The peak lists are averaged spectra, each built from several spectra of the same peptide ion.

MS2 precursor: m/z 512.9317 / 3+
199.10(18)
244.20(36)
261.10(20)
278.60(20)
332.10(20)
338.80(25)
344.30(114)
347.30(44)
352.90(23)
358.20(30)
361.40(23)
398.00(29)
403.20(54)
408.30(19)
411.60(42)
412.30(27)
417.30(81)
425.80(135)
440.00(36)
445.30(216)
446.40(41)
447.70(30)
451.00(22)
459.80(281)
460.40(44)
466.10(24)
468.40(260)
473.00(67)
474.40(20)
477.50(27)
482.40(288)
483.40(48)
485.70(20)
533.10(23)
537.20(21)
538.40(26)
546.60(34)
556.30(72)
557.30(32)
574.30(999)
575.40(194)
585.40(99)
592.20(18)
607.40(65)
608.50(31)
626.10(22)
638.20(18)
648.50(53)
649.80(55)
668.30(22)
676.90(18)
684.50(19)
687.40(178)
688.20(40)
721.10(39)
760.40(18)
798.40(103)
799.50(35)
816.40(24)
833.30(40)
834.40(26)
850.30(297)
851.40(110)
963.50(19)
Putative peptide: AIHWVNEIESNPK, probability 99%
Mods: none; Elemental formula: C69H105N19O21; Theoretical neutral mass: 1535.7732 Da; Organism: Schizosaccharomyces pombe; Order not shown by the fragments: A1-V5, P12-K13
Annotation: 244.20 y2; 344.30 y6^2+; 358.20 y3; 361.40 b6^2+; 425.80 b7^2+; 445.30 y4; 446.40 y4 13C; 482.40 b8^2+; 556.30 y5-H2O; 574.30 y5; 575.40 y5 13C; 607.40 b5; 687.40 y6; 798.40 y7-H2O; 799.50 y7-H2O 13C; 816.40 y7; 850.30 b7; 851.40 b7 13C; 963.50 b8

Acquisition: The material is from Schizosaccharomyces pombe. Precursors were fragmented using CID. Fragment masses are of low resolution, good to about 0.5 m/z.